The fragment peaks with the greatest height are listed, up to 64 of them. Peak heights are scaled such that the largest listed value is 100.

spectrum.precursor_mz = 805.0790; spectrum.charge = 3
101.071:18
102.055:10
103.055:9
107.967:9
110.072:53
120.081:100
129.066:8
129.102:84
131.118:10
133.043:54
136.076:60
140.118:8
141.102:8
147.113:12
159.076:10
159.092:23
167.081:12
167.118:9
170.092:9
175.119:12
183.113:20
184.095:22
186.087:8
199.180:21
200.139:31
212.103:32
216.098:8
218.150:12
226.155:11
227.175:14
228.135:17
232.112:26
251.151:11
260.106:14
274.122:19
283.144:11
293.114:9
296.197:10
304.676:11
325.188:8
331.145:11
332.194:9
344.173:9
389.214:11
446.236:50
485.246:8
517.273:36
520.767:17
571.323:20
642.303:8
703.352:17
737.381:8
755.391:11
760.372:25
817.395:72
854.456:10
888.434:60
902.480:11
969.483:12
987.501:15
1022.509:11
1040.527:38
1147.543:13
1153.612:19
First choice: LLGDQK[Succinyl]VDAILC[Carbamidomethyl]VAGGWAGGNAK
Assignment confidence: 0.99
PTMs: succinylation on K6 and carbamidomethylation on C12 | Mass error: +1.8 ppm | Bond coverage: 17 of 22 | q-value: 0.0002 | Organism: Mus musculus | Precursor neutral mass: 2412.215 Da | Order taken from the database: G3-K6, L11-C12
Peak identities: 129.102 [y1-H2O+] | 817.395 [y9+] | 888.434 [y10+] | 133.043 [imm. C(cam)] | 446.236 [y5+] | 1040.527 [b9+] | 517.273 [y6+] | 200.139 [y2-H2O+] | 760.372 [y8+] | 159.092 [imm. W] | 199.180 [a2+] | 1153.612 [b10+] | 101.071 [imm. Q] | 228.135 [int(VAG)] | 703.352 [y7+] | 520.767 [b9++] | 987.501 [y11+] | 227.175 [b2+] | 969.483 [b8+] | 147.113 [y1+] | 218.150 [y2+] | 389.214 [y4+] | 331.145 [int(C[Carbamidomethyl]VA)] | 1022.509 [b9-H2O+] | 755.391 [b6+] | 854.456 [b7+] | 332.194 [y3+] | 737.381 [b6-H2O+] | 186.087 [int(AGG)] | 485.246 [b8++]

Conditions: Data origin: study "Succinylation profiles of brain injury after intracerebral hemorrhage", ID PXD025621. Biological source: Mus musculus. Digestion: trypsin. These are HCD spectra acquired on Q Exactive HF.